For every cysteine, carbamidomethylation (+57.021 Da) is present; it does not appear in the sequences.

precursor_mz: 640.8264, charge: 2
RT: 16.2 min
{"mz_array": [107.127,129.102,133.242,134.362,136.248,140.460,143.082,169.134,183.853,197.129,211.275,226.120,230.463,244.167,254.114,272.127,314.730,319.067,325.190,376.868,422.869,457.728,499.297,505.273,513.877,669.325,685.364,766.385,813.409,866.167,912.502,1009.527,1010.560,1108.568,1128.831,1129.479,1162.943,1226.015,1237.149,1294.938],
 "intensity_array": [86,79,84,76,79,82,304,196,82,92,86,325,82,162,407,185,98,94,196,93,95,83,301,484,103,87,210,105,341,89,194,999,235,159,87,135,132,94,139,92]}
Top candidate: [Acetyl]-TQPVQGEPSAPK - 90%
Molecular formula: C55H89N15O20
Error: -2.0 ppm
Bond coverage: 6 of 11
Residues the ladder does not order: T1-Q2, G6-E7, P8-A10, P11-K12
Labelled peaks:
mz,ion
244.167,y(2)
499.297,y(5)
685.364,y(7)
813.409,y(8)
912.502,y(9)
1009.527,y(10)
505.273,y(10)²⁺
272.127,b(2)
129.102,y(1)-H2O
254.114,b(2)-H2O
169.134,internal PV-CO
197.129,internal PV
226.120,internal QP
325.190,internal QPV

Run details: The biological material was derived from Homo sapiens. Digestion: trypsin. Precursor fragmentation: HCD.